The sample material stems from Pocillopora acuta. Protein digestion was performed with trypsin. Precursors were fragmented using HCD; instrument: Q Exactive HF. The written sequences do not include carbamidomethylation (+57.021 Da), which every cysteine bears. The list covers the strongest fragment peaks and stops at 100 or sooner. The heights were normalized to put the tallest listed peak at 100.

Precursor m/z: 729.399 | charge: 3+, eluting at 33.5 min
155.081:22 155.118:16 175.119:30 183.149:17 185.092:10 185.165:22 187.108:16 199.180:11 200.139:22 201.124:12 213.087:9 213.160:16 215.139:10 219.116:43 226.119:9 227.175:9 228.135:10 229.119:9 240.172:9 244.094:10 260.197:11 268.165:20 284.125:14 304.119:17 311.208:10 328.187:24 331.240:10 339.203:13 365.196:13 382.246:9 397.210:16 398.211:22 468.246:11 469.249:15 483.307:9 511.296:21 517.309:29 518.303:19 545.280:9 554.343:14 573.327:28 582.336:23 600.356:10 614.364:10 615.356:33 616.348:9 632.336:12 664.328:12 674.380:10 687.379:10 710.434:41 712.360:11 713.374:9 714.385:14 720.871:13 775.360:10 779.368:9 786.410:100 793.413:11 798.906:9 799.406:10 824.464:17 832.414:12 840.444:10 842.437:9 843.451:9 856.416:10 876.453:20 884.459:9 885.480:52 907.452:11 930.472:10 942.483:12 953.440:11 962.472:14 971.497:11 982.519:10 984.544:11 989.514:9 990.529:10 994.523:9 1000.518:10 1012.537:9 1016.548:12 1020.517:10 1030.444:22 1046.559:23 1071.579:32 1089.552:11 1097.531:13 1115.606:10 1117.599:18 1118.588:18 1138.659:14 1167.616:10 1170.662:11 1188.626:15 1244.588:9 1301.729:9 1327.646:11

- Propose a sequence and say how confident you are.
  AKIDMTDKLVSVVGPDSVVGR
Posterior probability: 99%

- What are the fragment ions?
  175.12,y1
517.31,y5
632.34,y6
365.20,y7^2
786.41,y8
885.48,y9
984.54,y10
1071.58,y11
1170.66,y12
200.14,b2
775.36,b7
1016.55,b9
1115.61,b10
1301.73,b12
712.36,y7-NH3